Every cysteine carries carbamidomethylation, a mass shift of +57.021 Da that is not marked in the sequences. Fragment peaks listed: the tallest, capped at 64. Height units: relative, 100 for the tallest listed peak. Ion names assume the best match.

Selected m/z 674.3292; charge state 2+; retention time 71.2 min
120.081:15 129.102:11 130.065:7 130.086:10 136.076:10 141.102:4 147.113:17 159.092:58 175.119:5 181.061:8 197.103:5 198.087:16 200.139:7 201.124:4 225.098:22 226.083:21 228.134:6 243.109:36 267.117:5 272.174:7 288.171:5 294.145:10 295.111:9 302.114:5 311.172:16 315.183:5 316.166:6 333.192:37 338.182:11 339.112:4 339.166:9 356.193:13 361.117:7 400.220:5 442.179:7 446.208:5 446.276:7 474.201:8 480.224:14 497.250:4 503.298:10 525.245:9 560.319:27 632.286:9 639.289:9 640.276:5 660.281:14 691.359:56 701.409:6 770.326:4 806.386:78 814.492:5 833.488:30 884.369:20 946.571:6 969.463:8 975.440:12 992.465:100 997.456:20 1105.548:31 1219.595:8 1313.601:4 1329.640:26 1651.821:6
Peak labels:
y1-H2O: 129.102
y1-NH3: 130.086
y1: 147.113
imm W: 159.092
internal NI-CO: 200.139
b2-H2O: 225.098
b2-NH3: 226.083
internal NI: 228.134
b2: 243.109
internal WD: 302.114
y2-H2O: 315.183
y2-NH3: 316.166
y2: 333.192
b3-H2O: 338.182
b3-NH3: 339.166
b3: 356.193
internal DMGG: 361.117
y3: 446.276
y4: 503.298
b4-NH3: 525.245
y5: 560.319
b5-H2O: 639.289
b5-NH3: 640.276
y6: 691.359
b6-H2O: 770.326
y7: 806.386
b8-H2O: 884.369
y8-NH3: 975.440
y8: 992.465
b9-H2O: 997.456
y9: 1105.548
y10: 1219.595
Call: QNIWDMGGLWK (99%)
PTMs: none
Formula: C62H90N16O16S
Monoisotopic mass: 1346.6441 Da
Matched intensity: 70%
Backbone bonds with an ion: 10 of 10
Observed mass: 1346.644 Da
Order not shown by the fragments: none

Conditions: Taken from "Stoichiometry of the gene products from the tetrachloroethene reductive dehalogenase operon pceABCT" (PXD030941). For digestion, trypsin was used. The mass spectrometer used for acquisition was Orbitrap Exploris 480.